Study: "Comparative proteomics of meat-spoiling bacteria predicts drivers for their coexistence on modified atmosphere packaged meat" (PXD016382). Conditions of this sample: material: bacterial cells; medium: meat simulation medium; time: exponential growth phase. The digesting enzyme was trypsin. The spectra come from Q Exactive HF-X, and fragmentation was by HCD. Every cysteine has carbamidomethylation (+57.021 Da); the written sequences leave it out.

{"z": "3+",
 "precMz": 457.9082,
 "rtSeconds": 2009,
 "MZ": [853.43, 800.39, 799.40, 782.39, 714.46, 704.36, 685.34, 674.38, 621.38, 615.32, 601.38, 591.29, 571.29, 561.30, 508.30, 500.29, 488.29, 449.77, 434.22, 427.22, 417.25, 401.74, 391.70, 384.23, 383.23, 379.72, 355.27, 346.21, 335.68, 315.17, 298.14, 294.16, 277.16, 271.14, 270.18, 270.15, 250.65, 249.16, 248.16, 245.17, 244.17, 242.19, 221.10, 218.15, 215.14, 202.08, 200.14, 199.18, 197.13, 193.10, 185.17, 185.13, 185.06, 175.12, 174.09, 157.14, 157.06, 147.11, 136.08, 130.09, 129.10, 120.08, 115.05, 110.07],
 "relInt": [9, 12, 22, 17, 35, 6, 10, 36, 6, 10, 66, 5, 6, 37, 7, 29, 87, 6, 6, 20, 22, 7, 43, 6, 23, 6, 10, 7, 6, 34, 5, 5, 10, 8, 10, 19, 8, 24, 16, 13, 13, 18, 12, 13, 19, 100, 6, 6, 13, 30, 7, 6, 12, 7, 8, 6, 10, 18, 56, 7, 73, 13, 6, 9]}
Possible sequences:
- ELYIAPNSEHAK	0.99
PTMs: none | Precursor error: +14.4 ppm | Share of listed intensity explained: 26% | Bond coverage: 6 of 11 | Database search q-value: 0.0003 | Protein match: Alpha/beta hydrolase (RAK27_16000, A0AAW9K2T4) | Location: 278-289 | Order not fixed by the main ion series: E1-I4, S8-H10
Assigned peaks:
110.07: imm. H
129.10: y1-H2O
130.09: y1-NH3
136.08: imm. Y
147.11: y1
200.14: y2-H2O
215.14: a2
218.15: y2
391.70: y7^2
427.22: y8^2
571.29: y5
685.34: y6
782.39: y7
853.43: y8